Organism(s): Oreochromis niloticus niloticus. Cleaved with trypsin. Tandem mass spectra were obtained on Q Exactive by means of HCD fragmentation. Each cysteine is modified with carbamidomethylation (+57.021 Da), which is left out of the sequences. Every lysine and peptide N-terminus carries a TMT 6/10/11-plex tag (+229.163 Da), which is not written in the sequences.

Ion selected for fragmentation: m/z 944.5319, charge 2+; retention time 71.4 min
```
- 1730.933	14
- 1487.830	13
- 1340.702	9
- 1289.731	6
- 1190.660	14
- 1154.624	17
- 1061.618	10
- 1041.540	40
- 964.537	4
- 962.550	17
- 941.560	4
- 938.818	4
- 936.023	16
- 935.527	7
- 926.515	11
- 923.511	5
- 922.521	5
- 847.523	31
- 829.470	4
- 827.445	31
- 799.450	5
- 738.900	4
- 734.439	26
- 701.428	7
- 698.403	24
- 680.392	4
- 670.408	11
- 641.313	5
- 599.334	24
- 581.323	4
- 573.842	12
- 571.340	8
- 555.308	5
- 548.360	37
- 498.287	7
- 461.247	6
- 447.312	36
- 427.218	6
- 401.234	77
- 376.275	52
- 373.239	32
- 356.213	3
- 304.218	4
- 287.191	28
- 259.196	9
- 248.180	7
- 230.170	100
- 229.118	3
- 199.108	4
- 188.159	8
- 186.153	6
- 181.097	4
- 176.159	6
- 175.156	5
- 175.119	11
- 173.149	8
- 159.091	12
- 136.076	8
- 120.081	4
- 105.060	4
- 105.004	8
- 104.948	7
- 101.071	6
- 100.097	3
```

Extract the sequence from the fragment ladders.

Given a precursor m/z of 944.5319 and a charge of 2+, the neutral mass equals 1887.049 Da.

y ions, from the C-terminus, starting at water plus a proton (19.018):
y1 376.275: +357.257 = K(+229.16)
y2 447.312: +71.037 = A
y3 548.360: +101.048 = T
y4 734.439: +186.079 = W
y5 847.523: +113.084 = L/I
y6 962.550: +115.027 = D
y7 1061.618: +99.068 = V
y8 1190.660: +129.042 = E
y9 1289.731: +99.071 = V
y11 1487.830: +198.099 = a gap that may be P + T (this step gives no order)
Interval from the last y ion to the full peptide (MH+): 400.23 = a gap that may be G + N, after taking off the terminal +229.16 (this step gives no order)

b series, N-terminal end first, starting from the mass of a proton (1.007):
b1 287.191: +286.184 = G with the terminal +229.16
b2 401.234: +114.043 = N
b3 498.287: +97.053 = P
b4 599.334: +101.047 = T
b5 698.403: +99.069 = V
b6 827.445: +129.042 = E
b7 926.515: +99.070 = V
b8 1041.540: +115.025 = D
b9 1154.624: +113.084 = L/I
b10 1340.702: +186.078 = W
(MH+ - H2O) less the final b ion: 529.34 = residues left unassigned

The peptide comes out as GNPTVEVDLWTAK, calculated mass 1887.051 Da. Telling L from I takes more than these masses.

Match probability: 99%
Ion assignments: 230.170 (whole tag), 401.234 (b2), 376.275 (y1), 1041.540 (b8), 548.360 (y3), 447.312 (y2), 373.239 (a2), 847.523 (y5), 827.445 (b6), 287.191 (b1), 734.439 (y4), 599.334 (b4), 698.403 (b5), 962.550 (y6), 1154.624 (b9), 936.023 (parent-NH3^2), 1190.660 (y8), 1487.830 (y11), 159.091 (immonium W), 670.408 (a5), 926.515 (b7), 1061.618 (y7), 259.196 (a1), 1340.702 (b10), 571.340 (a4), 935.527 (parent-H2O^2), 498.287 (b3), 1289.731 (y9), 427.218 (PTVE internal), 799.450 (a6), 641.313 (PTVEVD internal), 181.097 (PT-H2O internal), 581.323 (b4-H2O), 199.108 (PT internal), 680.392 (b5-H2O), 229.118 (VE internal)